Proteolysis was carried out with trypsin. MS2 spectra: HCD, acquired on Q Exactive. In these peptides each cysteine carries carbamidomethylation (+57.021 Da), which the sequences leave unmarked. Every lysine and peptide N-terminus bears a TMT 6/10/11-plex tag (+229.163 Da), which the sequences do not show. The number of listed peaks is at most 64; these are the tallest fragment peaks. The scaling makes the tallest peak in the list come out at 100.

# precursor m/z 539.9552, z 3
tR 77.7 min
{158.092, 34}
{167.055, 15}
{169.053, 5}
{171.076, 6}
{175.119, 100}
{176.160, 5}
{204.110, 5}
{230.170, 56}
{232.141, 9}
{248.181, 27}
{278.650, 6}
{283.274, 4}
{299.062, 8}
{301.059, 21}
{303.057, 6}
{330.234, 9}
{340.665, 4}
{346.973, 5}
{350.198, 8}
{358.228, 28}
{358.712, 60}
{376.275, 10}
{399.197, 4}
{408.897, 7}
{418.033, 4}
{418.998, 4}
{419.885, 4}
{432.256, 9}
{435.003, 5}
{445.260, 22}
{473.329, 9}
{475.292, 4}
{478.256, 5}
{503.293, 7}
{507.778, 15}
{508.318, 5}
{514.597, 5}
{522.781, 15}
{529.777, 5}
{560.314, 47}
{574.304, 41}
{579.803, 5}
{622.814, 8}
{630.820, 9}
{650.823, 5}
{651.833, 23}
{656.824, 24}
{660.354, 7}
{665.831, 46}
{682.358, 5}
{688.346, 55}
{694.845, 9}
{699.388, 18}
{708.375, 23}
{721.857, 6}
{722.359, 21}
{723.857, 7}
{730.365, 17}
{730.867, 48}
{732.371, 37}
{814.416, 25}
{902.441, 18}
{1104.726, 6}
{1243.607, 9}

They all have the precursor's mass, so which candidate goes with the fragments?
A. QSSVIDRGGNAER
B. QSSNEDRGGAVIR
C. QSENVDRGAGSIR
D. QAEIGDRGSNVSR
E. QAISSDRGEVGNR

Selected: C, QSENVDRGAGSIR. Matched fragment ions of the b and y series: 5 for A, 6 for B, 14 for C, 4 for D and 8 for E.

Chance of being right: 99%
Peaks accounted for:
* 158.09 = y1-NH3
* 175.12 = y1
* 230.17 = intact tag
* 330.23 = a1
* 350.20 = y7-NH3++
* 358.23 = b1
* 358.71 = y7++
* 432.26 = y4
* 445.26 = b2
* 503.29 = y5
* 522.78 = y10++
* 529.78 = b7++
* 560.31 = y6
* 574.30 = b3
* 630.82 = y12++
* 656.82 = b11-H2O++
* 660.35 = a4
* 665.83 = b11++
* 688.35 = b4
* 699.39 = y7-NH3
* 814.42 = y8-NH3
* 902.44 = b6